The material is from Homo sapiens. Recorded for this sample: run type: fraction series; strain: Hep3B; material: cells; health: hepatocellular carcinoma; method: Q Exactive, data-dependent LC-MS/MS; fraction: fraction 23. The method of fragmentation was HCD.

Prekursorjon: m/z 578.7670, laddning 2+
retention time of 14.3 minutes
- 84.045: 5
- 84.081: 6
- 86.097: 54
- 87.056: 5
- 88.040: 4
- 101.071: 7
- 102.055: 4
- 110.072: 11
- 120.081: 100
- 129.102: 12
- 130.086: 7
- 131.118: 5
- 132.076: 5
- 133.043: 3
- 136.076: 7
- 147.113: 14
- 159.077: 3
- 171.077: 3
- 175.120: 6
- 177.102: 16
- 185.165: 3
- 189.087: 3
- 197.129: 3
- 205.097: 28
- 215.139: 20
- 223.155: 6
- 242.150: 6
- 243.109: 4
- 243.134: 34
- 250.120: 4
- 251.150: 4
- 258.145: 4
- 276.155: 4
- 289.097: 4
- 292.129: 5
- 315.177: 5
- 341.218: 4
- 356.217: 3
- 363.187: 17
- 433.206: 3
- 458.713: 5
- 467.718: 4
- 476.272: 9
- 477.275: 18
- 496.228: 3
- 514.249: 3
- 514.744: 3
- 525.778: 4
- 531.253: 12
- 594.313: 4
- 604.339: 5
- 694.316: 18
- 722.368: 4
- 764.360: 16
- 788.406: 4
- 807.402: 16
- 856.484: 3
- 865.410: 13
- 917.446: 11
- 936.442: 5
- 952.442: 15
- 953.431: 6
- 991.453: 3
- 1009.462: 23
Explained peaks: y(1) = 147.113, y(2) = 276.155, y(3) = 363.187, y(4) = 476.272, y(6) = 764.360, y(7) = 865.410, y(7)²⁺ = 433.206, y(8) = 952.442, y(9) = 1009.462, b(2) = 205.097, b(3) = 292.129, y(1)-H2O = 129.102, y(1)-NH3 = 130.086, y(2)-H2O = 258.145, y(8)-H2O²⁺ = 467.718, y(9)-H2O = 991.453, y(9)-H2O²⁺ = 496.228, a(2) = 177.102, int ST-H2O = 171.077, int ST = 189.087, int QL = 242.150, int C[+57.0215]Q = 289.097, immonium E-H2O = 84.045, immonium K-NH3 = 84.081, immonium L/I = 86.097, immonium Q = 101.071, immonium E = 102.055, immonium F = 120.081, immonium C(cam) = 133.043
Best hit: FGSTC[+57.0215]QLSEK (confidence 99%)
PTMs: carbamidomethylation on C5; Chemical formula: C48H77N13O18S; Monoisotopic mass: 1155.5230 Da; Precursor error: -3.1 ppm; Intensity explained: 60%; From protein: DNA topoisomerase 2-alpha (TOP2A, P11388); Species: Homo sapiens; Precursor neutral mass: 1155.519 Da